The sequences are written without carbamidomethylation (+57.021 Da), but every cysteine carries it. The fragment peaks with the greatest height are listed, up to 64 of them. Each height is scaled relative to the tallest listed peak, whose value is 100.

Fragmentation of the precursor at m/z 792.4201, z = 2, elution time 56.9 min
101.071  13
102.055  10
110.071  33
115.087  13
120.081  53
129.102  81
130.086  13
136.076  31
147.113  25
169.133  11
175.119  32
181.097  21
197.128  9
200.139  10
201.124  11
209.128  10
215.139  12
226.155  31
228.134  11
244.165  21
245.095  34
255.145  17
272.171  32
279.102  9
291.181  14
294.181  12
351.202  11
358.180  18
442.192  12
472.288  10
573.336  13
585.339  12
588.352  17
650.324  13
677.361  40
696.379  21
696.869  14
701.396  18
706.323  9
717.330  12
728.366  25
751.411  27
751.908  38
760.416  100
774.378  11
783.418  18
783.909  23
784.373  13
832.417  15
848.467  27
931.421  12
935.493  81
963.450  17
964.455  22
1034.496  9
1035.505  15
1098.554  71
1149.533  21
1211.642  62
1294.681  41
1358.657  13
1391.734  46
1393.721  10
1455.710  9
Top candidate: KPM(+15.99)LYSFQTSLPR (0.99)
Modified residues: oxidation on M3
Elemental formula: C72H114N18O20S
Monoisotopic mass: 1582.8177 Da
Error: +5.0 ppm
Intensity explained: 52%
Cleavages seen: 11 of 12
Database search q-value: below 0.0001
Source protein: Carnitine O-palmitoyltransferase 1, liver isoform (CPT1A, P50416)
Position in protein: 161-173
Organism: Homo sapiens
Precursor neutral mass: 1582.826 Da
Order not shown by the fragments: S10-L11
Peak identities: parent-CH4SO(2+) = 760.416; y8 = 935.493; y9 = 1098.554; y10 = 1211.642; F immonium = 120.081; y12-CH4SO = 1391.734; y11-CH4SO = 1294.681; y2 = 272.171; y1 = 175.119; b2 = 226.155; Y immonium = 136.076; y7 = 848.467; y12(2+) = 728.366; parent-NH3(2+) = 783.909; y6 = 701.396; internal PM(+15.99)L = 358.180; parent-H2O(2+) = 783.418; y2-NH3 = 255.145; Q immonium = 101.071; y5 = 573.336; b5-CH4SO = 585.339; y6(2+) = 351.202; y4 = 472.288; b2-NH3 = 209.128

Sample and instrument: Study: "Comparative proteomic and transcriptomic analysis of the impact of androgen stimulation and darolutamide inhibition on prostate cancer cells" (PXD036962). The origin of the sample is Homo sapiens. Conditions of this sample: strain: VCaP; material: prostate cancer cell line. Cleaved with trypsin. MS2 spectra: HCD, acquired on Q Exactive Plus.